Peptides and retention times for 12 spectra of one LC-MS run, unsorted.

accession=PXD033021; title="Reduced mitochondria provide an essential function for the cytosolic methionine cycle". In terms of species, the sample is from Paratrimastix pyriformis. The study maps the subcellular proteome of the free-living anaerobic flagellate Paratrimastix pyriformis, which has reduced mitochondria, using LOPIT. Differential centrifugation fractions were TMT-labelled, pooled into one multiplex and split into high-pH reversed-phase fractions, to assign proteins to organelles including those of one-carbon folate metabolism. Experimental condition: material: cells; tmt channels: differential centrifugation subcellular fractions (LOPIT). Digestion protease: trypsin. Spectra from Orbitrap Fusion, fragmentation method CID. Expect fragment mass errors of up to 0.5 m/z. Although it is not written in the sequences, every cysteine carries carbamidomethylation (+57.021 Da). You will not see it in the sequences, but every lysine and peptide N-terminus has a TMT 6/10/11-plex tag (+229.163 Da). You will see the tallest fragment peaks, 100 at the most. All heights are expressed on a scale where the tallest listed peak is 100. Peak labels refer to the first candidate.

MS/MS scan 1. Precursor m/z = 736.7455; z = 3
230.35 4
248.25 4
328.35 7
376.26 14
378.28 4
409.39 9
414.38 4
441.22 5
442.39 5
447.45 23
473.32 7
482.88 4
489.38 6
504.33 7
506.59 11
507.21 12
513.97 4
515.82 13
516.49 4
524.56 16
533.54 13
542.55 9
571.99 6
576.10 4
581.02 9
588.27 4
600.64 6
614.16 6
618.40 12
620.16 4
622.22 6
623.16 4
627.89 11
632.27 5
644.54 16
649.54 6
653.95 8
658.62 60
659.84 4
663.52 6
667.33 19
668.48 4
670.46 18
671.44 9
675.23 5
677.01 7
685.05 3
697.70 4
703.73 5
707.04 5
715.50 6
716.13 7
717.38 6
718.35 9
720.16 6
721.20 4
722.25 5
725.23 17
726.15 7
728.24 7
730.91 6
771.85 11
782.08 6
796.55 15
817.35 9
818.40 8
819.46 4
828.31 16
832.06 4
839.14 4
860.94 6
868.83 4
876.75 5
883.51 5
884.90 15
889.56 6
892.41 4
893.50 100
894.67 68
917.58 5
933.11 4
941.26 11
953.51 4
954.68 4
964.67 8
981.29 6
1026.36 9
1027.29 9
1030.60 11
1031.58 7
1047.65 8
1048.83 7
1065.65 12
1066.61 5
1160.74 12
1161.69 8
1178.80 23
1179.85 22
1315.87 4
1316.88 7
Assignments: 376.26 y1, 504.33 y2, 667.33 y3, 796.55 y4, 893.50 y5, 447.45 y5^2+, 1030.60 y6, 515.82 y6^2+, 954.68 y13^2+, 414.38 b2, 670.46 b4, 409.39 b5^2+, 964.67 b6, 1065.65 b7, 533.54 b7^2+, 1178.80 b8, 1315.87 b9, 658.62 b9^2+, 707.04 b10^2+, 771.85 b11^2+, 1047.65 b7-H2O, 524.56 b7-H2O^2+, 1160.74 b8-H2O, 581.02 b8-H2O^2+, 668.48 y3 iso1, 671.44 b4 iso1, 894.67 y5 iso1, 1031.58 y6 iso1, 1048.83 b7-H2O iso1, 1066.61 b7 iso1, 1161.69 b8-H2O iso1
Assignment: ALQQFFTIHPEYQK, near certain
Elution time: 114.6 minutes

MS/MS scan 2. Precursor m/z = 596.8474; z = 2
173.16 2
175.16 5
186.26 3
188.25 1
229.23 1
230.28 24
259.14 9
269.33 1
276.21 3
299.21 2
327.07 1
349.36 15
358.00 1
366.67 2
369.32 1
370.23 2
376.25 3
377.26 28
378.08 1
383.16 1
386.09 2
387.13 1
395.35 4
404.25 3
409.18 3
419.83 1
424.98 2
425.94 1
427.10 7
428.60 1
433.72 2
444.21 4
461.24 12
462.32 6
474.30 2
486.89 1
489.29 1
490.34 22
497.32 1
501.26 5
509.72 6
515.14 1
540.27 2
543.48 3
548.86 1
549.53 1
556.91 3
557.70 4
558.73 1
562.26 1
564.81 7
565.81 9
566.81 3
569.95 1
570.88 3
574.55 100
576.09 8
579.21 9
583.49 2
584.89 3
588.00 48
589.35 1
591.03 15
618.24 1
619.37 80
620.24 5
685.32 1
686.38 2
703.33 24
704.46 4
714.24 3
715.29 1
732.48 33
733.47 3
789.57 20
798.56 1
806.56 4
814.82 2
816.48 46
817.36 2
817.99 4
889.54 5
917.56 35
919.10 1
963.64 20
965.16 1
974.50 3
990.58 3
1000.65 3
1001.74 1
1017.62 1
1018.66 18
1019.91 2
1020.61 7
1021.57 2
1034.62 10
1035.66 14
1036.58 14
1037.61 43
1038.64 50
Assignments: 175.16 y1, 276.21 y2, 404.25 y3, 461.24 y4, 574.55 y5, 703.33 y6, 816.48 y7, 377.26 b1, 490.34 b2, 619.37 b3, 732.48 b4, 789.57 b5, 917.56 b6, 1018.66 b7, 259.14 y2-NH3, 444.21 y4-NH3, 1000.65 b7-H2O, 349.36 a1, 889.54 a6, 990.58 a7, 588.00 prec-H2O^2+, 378.08 b1 iso1, 620.24 b3 iso1, 733.47 b4 iso1, 817.36 y7 iso1, 1001.74 b7-H2O iso1
Assignment: FLELGQTR, near certain
Elution time: 95.9 minutes

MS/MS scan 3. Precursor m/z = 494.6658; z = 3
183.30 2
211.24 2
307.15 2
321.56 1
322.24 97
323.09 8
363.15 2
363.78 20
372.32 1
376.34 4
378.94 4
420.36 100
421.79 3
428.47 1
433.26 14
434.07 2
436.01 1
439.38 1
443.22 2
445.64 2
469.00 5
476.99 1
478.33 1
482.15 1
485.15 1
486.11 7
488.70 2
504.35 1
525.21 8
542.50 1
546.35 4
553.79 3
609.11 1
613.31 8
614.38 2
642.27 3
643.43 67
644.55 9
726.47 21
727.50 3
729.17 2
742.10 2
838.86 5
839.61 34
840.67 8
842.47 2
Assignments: 376.34 y1, 433.26 y2, 546.35 y3, 643.43 y4, 322.24 y4^2+, 378.94 y5^2+, 443.22 b3, 613.31 b5, 307.15 b5^2+, 726.47 b6, 363.78 b6^2+, 839.61 b7, 420.36 b7^2+, 469.00 b8^2+, 525.21 b9^2+, 553.79 b10^2+, 434.07 y2 iso1, 614.38 b5 iso1, 644.55 y4 iso1, 727.50 b6 iso1, 840.67 b7 iso1
Assignment: AAAVALIPLGK, near certain
Elution time: 121.5 minutes

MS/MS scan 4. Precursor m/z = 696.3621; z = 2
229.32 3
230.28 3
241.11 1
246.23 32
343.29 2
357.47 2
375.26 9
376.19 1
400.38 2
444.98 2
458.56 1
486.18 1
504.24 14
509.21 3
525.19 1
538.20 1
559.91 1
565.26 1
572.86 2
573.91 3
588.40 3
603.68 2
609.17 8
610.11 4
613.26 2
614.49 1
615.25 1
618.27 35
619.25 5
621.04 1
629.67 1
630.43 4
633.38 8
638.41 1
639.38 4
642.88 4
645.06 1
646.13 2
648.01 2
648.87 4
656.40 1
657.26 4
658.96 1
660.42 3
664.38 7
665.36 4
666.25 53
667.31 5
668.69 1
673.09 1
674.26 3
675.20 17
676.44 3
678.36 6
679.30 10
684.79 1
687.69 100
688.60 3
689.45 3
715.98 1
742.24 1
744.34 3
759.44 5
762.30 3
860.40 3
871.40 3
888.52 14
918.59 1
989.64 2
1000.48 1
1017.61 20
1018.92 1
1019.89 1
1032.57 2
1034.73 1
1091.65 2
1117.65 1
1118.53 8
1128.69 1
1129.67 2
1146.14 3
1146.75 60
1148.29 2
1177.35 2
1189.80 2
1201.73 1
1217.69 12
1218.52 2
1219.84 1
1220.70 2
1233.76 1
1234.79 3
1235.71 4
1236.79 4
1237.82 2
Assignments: 246.23 y2, 375.26 y3, 504.24 y4, 633.38 y5, 762.30 y6, 343.29 b1, 630.43 b3, 759.44 b4, 888.52 b5, 1017.61 b6, 1146.75 b7, 1217.69 b8, 744.34 y6-H2O, 1032.57 y8-NH3, 989.64 a6, 687.69 prec-H2O^2+, 376.19 y3 iso1, 1218.52 b8 iso1
Assignment: IMREEEEAR, near certain
Elution time: 42.4 minutes

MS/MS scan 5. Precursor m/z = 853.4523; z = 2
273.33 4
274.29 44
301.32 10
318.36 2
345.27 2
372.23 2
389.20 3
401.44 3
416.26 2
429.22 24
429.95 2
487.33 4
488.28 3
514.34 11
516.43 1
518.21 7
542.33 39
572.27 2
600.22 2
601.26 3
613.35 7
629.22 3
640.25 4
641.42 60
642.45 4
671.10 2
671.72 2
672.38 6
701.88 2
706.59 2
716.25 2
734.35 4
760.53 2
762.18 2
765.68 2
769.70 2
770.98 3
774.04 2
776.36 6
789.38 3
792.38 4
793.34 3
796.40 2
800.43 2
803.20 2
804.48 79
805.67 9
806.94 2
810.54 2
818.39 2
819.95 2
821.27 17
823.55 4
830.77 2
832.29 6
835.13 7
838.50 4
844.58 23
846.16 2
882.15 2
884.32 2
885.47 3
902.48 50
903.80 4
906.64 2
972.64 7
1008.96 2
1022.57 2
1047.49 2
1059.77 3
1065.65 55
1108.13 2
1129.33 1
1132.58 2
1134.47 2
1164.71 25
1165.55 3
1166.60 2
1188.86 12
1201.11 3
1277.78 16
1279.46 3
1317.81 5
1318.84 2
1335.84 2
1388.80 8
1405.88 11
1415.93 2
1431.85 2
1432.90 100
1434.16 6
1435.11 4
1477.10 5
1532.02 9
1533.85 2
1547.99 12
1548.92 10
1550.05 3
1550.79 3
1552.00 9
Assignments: 274.29 y2, 389.20 y3, 518.21 y4, 734.35 y6, 902.48 y8, 1065.65 y9, 1164.71 y10, 1277.78 y11, 1405.88 y12, 301.32 b1, 429.22 b2, 542.33 b3, 641.42 b4, 804.48 b5, 972.64 b7, 1059.77 b8, 1188.86 b9, 1317.81 b10, 1432.90 b11, 1532.02 b12, 885.47 y8-NH3, 1388.80 y12-NH3, 273.33 a1, 401.44 a2, 514.34 a3, 844.58 prec-H2O^2+, 642.45 b4 iso1, 1165.55 y10 iso1, 1318.84 b10 iso1
Assignment: AQLVYPASEEDVR, near certain
Elution time: 84.7 minutes

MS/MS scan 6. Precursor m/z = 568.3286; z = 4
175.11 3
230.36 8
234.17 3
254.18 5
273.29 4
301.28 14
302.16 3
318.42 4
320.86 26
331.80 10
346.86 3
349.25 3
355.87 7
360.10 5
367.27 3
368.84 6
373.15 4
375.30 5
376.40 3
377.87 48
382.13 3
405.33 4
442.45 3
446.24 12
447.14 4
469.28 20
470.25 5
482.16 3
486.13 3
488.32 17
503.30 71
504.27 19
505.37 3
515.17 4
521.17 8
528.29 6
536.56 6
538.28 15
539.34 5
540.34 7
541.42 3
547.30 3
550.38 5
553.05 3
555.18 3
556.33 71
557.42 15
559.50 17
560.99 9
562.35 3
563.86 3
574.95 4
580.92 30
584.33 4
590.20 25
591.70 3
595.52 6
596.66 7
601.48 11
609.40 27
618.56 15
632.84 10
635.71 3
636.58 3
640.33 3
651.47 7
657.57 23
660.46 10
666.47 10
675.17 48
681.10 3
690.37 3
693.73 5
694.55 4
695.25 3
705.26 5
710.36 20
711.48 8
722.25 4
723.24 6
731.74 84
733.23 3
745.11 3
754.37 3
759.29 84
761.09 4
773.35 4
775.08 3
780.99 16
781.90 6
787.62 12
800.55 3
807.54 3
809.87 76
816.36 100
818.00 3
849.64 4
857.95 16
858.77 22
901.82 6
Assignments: 175.11 y1, 375.30 y3, 446.24 y4, 503.30 y5, 640.33 y6, 320.86 y6^2+, 754.37 y8, 377.87 y8^2+, 618.56 y12^2+, 675.17 y13^2+, 731.74 y14^2+, 780.99 y15^2+, 521.17 y15^3+, 809.87 y16^2+, 857.95 y17^2+, 601.48 y18^3+, 657.57 y20^3+, 301.28 b1, 469.28 b3, 556.33 b4, 710.36 b6, 759.29 b13^2+, 787.62 b14^2+, 816.36 b15^2+, 590.20 b16^3+, 632.84 b18^3+, 538.28 b4-H2O, 609.40 y12-H2O^2+ or b17^3+, 447.14 y4 iso1, 470.25 b3 iso1, 504.27 y5 iso1, 539.34 b4-H2O iso1, 557.42 b4 iso1, 711.48 b6 iso1
Assignment: APASPGVLIRPVEGGHGATVR, near certain
Elution time: 71.2 minutes

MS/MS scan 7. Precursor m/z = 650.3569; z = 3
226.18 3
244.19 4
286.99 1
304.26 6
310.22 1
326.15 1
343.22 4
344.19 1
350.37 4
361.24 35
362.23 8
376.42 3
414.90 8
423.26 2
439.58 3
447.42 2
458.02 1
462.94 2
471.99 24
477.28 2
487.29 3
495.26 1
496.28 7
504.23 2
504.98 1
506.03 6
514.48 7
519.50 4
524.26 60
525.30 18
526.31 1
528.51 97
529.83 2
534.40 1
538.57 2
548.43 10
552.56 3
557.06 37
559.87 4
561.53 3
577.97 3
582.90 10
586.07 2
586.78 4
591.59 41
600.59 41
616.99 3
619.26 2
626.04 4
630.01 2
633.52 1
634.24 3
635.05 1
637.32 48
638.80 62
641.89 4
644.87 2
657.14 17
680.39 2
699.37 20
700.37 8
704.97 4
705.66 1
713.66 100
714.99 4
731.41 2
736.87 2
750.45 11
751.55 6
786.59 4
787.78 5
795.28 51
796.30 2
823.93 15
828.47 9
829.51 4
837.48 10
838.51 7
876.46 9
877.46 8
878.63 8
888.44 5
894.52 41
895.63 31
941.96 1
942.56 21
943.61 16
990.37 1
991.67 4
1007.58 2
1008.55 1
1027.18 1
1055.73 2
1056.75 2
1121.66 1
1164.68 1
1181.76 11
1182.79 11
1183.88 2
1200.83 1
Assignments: 304.26 y2, 361.24 y3, 524.26 y4, 637.32 y5, 750.45 y6, 837.48 y7, 894.52 y8, 1007.58 y9, 1121.66 y10, 561.53 y10^2+, 626.04 y11^2+, 487.29 b2, 699.37 b4, 828.47 b5, 414.90 b5^2+, 942.56 b6, 471.99 b6^2+, 1055.73 b7, 528.51 b7^2+, 557.06 b8^2+, 600.59 b9^2+, 657.14 b10^2+, 713.66 b11^2+, 795.28 b12^2+, 823.93 b13^2+, 343.22 y3-H2O, 619.26 y5-H2O, 876.46 y8-H2O, 1181.76 b9-H2O, 591.59 b9-H2O^2+, 362.23 y3 iso1, 525.30 y4 iso1, 700.37 b4 iso1, 751.55 y6 iso1, 829.51 b5 iso1, 943.61 b6 iso1, 1008.55 y9 iso1
Assignment: QEIVENLGSILYGER, near certain
Elution time: 138.7 minutes

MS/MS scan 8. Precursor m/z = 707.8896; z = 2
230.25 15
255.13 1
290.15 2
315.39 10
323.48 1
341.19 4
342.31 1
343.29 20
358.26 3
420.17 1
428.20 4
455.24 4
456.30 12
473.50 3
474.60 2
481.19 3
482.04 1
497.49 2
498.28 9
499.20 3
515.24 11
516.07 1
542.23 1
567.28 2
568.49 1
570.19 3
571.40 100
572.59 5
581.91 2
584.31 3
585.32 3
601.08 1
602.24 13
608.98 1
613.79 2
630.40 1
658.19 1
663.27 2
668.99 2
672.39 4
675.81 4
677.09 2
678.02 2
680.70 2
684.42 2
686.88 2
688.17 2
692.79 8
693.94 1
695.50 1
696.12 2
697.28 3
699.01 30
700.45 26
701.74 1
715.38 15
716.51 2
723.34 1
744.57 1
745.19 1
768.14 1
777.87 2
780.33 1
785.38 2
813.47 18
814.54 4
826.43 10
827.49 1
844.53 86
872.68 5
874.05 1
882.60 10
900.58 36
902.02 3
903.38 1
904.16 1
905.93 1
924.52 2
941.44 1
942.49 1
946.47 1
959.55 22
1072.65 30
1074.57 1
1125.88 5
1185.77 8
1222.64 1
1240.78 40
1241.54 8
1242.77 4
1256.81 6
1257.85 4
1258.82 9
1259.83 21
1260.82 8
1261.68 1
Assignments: 515.24 y4, 602.24 y5, 715.38 y6, 358.26 y6^2+, 844.53 y7, 959.55 y8, 1072.65 y9, 343.29 b1, 456.30 b2, 571.40 b3, 700.45 b4, 813.47 b5, 900.58 b6, 1125.88 b8, 1240.78 b9, 498.28 y4-NH3, 584.31 y5-H2O, 697.28 y6-H2O, 826.43 y7-H2O, 882.60 b6-H2O, 315.39 a1, 672.39 a4, 699.01 prec-H2O^2+, 499.20 y4-NH3 iso1, 516.07 y4 iso1, 572.59 b3 iso1, 716.51 y6 iso1, 814.54 b5 iso1
Assignment: LLDELSPQDR, near certain
Elution time: 101.9 minutes

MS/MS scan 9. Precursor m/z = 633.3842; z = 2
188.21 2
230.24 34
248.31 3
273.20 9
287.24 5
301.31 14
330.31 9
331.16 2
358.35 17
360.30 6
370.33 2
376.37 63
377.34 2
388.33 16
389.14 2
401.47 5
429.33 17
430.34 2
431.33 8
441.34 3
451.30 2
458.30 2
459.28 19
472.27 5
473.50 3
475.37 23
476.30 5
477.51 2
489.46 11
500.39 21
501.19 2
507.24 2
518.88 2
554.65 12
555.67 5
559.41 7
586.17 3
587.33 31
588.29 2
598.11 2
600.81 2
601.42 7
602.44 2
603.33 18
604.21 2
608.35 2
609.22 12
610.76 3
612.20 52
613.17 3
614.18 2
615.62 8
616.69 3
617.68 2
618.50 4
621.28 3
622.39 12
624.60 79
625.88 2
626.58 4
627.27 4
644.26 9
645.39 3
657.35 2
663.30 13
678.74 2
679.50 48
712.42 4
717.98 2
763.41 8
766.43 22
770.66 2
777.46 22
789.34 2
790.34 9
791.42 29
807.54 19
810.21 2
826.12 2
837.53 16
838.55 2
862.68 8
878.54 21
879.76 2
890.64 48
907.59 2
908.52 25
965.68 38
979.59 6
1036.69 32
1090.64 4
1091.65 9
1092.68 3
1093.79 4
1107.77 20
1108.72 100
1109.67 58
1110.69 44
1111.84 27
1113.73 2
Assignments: 376.37 y1, 475.37 y2, 622.39 y3, 679.50 y4, 807.54 y5, 878.54 y6, 965.68 y7, 301.31 b1, 388.33 b2, 459.28 b3, 587.33 b4, 644.26 b5, 791.42 b6, 890.64 b7, 358.35 y1-H2O, 458.30 y2-NH3, 441.34 b3-H2O, 627.27 b5-NH3, 273.20 a1, 360.30 a2, 431.33 a3, 559.41 a4, 624.60 prec-H2O^2+, 377.34 y1 iso1, 389.14 b2 iso1, 476.30 y2 iso1, 588.29 b4 iso1, 645.39 b5 iso1
Assignment: ASAQGFVK, near certain
Elution time: 68.3 minutes

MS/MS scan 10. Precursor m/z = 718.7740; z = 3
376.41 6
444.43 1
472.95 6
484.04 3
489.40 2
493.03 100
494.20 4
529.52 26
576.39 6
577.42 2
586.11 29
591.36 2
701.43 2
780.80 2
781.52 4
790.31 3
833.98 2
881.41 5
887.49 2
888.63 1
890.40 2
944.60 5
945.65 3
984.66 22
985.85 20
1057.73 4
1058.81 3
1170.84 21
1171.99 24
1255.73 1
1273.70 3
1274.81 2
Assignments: 376.41 y1, 489.40 y2, 576.39 y3, 984.66 y7, 493.03 y7^2+, 944.60 b6, 472.95 b6^2+, 1057.73 b7, 529.52 b7^2+, 1170.84 b8, 586.11 b8^2+, 484.04 y7-H2O^2+, 577.42 y3 iso1, 945.65 b6 iso1, 1058.81 b7 iso1
Assignment: ELTLEELLPPTLSLK, near certain
Elution time: 166.5 minutes

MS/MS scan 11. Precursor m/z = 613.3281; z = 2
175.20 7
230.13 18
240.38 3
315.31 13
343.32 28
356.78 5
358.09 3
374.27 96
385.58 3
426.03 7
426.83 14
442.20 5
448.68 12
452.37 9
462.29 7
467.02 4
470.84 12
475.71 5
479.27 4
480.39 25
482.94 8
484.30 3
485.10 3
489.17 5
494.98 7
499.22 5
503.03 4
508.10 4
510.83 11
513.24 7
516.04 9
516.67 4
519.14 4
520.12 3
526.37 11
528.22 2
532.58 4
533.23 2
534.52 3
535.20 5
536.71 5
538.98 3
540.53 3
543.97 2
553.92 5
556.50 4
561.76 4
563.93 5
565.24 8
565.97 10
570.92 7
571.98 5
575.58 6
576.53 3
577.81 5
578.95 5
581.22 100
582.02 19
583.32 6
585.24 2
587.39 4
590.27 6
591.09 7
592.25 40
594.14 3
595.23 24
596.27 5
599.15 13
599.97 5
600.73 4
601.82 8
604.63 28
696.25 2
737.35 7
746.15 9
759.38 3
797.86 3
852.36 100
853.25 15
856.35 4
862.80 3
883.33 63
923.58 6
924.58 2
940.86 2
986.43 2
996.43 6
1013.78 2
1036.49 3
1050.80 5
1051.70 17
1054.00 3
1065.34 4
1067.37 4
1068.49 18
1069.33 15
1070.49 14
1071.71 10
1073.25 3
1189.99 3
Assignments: 175.20 y1, 374.27 y3, 746.15 y6, 883.33 y7, 343.32 b1, 480.39 b2, 737.35 b4, 852.36 b5, 426.83 b5^2+, 923.58 b6, 1051.70 b7, 526.37 b7^2+, 315.31 a1, 452.37 a2, 581.22 a3, 604.63 prec-H2O^2+, 853.25 b5 iso1, 924.58 b6 iso1
Assignment: LHEQDAQR, very likely
Elution time: 28.4 minutes

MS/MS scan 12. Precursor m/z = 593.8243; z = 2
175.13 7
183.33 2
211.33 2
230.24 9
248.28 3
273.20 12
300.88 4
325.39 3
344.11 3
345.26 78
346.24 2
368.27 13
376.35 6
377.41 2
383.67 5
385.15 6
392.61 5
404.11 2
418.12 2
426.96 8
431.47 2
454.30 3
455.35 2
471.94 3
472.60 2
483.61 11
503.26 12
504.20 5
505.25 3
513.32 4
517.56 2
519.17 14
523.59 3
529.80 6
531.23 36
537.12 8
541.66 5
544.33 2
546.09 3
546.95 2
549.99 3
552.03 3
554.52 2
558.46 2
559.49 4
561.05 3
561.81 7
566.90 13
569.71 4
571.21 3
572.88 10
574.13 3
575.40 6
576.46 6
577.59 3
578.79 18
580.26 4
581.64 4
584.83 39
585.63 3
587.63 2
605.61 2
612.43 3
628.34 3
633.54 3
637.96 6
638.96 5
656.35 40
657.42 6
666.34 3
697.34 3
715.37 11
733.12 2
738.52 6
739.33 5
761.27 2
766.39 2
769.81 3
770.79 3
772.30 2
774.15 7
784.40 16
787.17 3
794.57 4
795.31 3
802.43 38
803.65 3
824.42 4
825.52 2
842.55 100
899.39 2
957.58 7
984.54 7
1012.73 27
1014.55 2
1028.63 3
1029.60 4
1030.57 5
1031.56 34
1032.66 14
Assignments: 175.13 y1, 385.15 y3, 656.35 y6, 842.55 y7, 345.26 b1, 531.23 b2, 628.34 b3, 715.37 b4, 802.43 b5, 899.39 b6, 1012.73 b7, 368.27 y3-NH3, 454.30 y4-H2O, 513.32 b2-H2O, 697.34 b4-H2O, 784.40 b5-H2O, 503.26 a2, 584.83 prec-H2O^2+, 657.42 y6 iso1
Assignment: DWPSSPLR, near certain
Elution time: 85.6 minutes